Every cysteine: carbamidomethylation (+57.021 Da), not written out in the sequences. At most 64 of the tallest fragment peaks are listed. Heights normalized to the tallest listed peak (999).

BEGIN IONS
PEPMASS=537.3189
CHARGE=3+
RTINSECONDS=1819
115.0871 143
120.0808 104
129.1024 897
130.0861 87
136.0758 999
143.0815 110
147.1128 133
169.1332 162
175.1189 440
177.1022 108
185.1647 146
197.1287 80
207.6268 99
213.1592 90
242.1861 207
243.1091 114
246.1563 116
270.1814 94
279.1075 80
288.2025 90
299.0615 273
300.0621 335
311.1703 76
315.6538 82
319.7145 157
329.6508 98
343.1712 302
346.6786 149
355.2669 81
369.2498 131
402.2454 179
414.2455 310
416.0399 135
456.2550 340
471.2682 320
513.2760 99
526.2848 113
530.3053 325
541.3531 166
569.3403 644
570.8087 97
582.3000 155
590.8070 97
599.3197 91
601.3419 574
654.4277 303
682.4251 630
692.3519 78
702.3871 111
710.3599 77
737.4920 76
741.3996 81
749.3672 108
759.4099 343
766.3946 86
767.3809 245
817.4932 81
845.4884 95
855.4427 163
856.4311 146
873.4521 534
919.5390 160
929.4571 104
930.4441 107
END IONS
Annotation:
ion	m/z
y1 +R	175.1189
y2 +L	288.2025
y3 +N	402.2454
y4 +Q	530.3053
y5 +A	601.3419
y6 +T	702.3871
y7 +G	759.4099
y8 +N	873.4521
b2 +IK	242.1861
b3 +I	355.2669
b6++ +VSP	319.7145
b7 +V	737.4920
b7++	369.2498
y4-NH3	513.2760
y7-H2O	741.3996
y8-H2O	855.4427
y8-NH3	856.4311
y10-H2O++	526.2848
b3-H2O++	169.1332
internal-PVN	311.1703
Best hit: IKIVSPVNGTAQNLR (confidence 99%)
Calculated mass: 1608.9311 Da | Explained intensity: 31% | Bonds covered: 11 of 14 | Species: Caulobacter vibrioides | Stretches of unproven order: I1-K2, V4-P6

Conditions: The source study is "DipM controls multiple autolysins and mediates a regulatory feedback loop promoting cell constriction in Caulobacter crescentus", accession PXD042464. This one is from Caulobacter vibrioides. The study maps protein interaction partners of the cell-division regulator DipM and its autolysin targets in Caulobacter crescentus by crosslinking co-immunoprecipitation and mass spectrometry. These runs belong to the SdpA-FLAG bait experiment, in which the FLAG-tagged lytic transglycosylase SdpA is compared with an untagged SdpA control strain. Recorded for this sample: strain: NA1000 derivative; material: cells; extract: anti-FLAG co-immunoprecipitation after formaldehyde crosslinking. Enzyme: trypsin. MS instrument: Q Exactive Plus | fragmentation: HCD.